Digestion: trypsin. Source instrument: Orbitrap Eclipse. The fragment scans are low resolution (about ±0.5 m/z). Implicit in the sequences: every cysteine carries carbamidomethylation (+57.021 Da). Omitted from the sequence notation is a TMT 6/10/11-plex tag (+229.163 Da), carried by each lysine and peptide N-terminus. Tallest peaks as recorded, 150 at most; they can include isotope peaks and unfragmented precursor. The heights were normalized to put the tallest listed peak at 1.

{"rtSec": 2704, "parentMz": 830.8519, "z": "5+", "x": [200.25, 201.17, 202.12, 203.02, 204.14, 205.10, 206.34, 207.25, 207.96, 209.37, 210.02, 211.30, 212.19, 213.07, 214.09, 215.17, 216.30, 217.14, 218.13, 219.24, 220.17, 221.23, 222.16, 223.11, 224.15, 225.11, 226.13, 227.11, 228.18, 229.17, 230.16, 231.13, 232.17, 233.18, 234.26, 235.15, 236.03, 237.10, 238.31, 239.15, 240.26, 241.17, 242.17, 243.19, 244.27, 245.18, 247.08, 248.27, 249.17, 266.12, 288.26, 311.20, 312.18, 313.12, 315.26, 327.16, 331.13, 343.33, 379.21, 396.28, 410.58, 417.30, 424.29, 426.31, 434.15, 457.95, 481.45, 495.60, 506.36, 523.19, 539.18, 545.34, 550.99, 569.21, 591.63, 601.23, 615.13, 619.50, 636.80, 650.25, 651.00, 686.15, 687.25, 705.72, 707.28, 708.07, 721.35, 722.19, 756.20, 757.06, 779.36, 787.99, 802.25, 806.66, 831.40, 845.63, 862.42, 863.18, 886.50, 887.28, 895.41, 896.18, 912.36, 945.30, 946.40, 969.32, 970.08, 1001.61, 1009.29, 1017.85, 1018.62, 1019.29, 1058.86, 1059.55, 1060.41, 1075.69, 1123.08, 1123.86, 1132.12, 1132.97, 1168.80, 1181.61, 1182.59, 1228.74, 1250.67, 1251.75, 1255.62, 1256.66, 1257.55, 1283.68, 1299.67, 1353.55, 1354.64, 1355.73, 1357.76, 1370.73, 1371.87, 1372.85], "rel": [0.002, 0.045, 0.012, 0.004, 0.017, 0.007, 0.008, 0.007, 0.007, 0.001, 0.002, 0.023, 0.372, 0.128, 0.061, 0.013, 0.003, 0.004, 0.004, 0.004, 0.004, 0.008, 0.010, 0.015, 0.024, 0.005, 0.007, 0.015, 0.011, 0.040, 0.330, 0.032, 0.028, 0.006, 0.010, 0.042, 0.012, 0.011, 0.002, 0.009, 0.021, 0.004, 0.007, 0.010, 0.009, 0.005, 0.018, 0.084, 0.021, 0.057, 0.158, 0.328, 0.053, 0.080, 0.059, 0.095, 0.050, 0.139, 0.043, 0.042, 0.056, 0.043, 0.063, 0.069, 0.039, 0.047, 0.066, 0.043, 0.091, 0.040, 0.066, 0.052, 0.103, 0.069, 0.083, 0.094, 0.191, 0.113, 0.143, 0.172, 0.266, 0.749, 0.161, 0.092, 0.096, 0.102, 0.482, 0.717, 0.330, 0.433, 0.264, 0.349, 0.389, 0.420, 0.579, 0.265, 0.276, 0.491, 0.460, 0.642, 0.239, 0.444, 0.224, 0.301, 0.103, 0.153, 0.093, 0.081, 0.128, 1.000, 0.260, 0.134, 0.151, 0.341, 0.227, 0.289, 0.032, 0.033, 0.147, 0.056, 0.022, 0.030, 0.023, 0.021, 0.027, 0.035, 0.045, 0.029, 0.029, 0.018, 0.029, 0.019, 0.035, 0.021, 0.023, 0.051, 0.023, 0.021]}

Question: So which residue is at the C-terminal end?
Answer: That is arginine (R).

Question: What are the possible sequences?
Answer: LYLVRPEQAAACSTVLDPNVLVTCNKPHQEIR
Estimated confidence: confident

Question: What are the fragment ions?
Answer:
  288.26 y2
  315.26 a1
  343.33 b1
  417.30 y3
  506.36 b2
  545.34 y4
  550.99 b7²⁺
  615.13 b8²⁺
  619.50 b3
  650.25 b9²⁺
  686.15 b10²⁺
  721.35 b11²⁺
  779.36 y6
  787.99 y18³⁺
  862.42 y12²⁺
  895.41 b14²⁺
  912.36 y13²⁺
  945.30 b15²⁺
  1001.61 b16²⁺
  1017.85 y25³⁺ or y15²⁺
  1059.55 b17²⁺
  1228.74 b8
  1250.67 y8
  1299.67 b9

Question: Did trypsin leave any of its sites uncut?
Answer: The peptide contains none.